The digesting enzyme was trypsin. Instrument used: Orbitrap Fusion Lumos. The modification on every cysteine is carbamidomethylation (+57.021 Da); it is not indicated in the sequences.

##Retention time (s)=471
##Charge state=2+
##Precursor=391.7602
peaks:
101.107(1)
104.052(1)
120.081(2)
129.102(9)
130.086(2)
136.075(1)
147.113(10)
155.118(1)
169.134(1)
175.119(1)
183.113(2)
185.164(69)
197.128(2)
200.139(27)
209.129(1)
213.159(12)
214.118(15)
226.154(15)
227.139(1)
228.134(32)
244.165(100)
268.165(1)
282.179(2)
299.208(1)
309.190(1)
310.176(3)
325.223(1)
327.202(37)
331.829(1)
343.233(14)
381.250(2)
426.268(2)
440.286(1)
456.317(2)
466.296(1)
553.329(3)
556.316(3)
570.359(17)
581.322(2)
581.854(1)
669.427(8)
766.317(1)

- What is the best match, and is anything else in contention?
  LVNIVPK
ID confidence: secure, 99%

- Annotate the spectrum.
  147.113 is y1; 244.165 is y2; 343.233 is y3; 456.317 is y4; 570.359 is y5; 669.427 is y6; 213.159 is b2; 327.202 is b3; 440.286 is b4; 129.102 is y1-H2O; 130.086 is y1-NH3; 226.154 is y2-H2O; 227.139 is y2-NH3; 325.223 is y3-H2O; 553.329 is y5-NH3; 309.190 is b3-H2O; 310.176 is b3-NH3; 185.164 is a2; 299.208 is a3; 169.134 is int(VP-CO); 197.128 is int(VP); 200.139 is int(NI-CO); 214.118 is int(VN); 228.134 is int(NI); 426.268 is int(VNIV); 101.107 is Imm-K

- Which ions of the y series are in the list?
  y1, y2, y3, y4, y5 and y6.

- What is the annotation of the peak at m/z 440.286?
  Ion: b4. m/z: 440.286. Corresponds to the first 4 residues (LVNI), charge 1+.